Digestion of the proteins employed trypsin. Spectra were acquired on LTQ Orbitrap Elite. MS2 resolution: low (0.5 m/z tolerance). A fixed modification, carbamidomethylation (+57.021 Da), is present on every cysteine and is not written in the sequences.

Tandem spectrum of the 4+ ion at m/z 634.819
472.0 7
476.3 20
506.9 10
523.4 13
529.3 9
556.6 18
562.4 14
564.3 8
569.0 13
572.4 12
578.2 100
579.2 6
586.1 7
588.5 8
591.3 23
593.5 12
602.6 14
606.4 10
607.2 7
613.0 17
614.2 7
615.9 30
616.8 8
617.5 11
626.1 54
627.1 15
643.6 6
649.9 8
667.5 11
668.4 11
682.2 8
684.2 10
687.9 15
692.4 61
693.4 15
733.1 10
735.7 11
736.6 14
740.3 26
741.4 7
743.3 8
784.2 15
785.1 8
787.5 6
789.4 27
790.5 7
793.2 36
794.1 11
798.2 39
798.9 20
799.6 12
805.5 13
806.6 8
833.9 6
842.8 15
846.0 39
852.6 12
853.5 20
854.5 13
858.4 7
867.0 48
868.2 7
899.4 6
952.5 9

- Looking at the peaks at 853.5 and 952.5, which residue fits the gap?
  Measured gap 99.0 versus residue mass 99.1: a match to valine (V).

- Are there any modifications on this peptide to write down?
  No, nothing to report.

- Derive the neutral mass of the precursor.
  First m/z − 1.00728, then × 4: 2535.247 Da.

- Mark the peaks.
  y(4) at 476.3 | y(5) at 591.3 | y(6) at 692.4 | y(7) at 805.5 | y(10)^2 at 586.1 | y(11)^2 at 667.5 | y(13)^2 at 793.2 | b(6) at 740.3 | b(7) at 853.5 | b(8) at 952.5 | b(10)^2 at 602.6 | b(13)^2 at 798.2 | b(14)^3 at 578.2 | y(7)-18 at 787.5 | y(6) iso1 at 693.4 | b(6) iso1 at 741.4 | y(7) iso1 at 806.6 | b(7) iso1 at 854.5

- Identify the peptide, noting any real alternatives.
    RYSEGFLVNHYVEHLTDTTVR, probability 99%

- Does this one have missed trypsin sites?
  The peptide has 1, after R1.

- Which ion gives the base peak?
  That's b(14)^3 at m/z 578.2, in other words the first 14 residues (RYSEGFLVNHYVEH), charge 3+.

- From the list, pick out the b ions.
  b6, b7, b8, b10, b13 and b14.

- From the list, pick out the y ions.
  y4, y5, y6, y7, y10, y11 and y13.